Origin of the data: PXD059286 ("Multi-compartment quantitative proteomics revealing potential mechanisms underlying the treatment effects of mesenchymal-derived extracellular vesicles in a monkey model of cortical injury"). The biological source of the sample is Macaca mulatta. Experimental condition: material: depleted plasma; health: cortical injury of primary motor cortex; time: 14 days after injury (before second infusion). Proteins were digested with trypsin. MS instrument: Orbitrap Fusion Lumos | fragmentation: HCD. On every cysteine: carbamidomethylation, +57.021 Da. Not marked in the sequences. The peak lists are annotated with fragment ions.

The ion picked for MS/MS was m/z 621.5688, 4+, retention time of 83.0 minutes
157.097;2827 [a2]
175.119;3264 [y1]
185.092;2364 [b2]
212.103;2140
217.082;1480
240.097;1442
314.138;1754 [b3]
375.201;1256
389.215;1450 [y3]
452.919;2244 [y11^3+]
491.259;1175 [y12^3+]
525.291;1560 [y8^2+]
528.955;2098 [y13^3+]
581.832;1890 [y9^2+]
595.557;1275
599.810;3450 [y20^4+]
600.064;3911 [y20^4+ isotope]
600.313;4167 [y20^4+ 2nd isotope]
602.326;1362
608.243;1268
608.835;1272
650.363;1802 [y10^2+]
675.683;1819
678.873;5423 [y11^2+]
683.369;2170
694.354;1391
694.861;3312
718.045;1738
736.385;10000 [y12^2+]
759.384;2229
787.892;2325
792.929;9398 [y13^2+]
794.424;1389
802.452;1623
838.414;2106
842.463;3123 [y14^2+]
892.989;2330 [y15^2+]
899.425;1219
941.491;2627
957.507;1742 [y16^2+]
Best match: SPEQQETVLDGHLIIRYDVDR, probability 0.99
Mods: none | Formula: C107H171N31O37 | Theoretical neutral mass: 2482.2452 Da | Cleavages seen: 14 of 20 | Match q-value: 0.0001 | Order taken from the database: I14-D18, V19-D20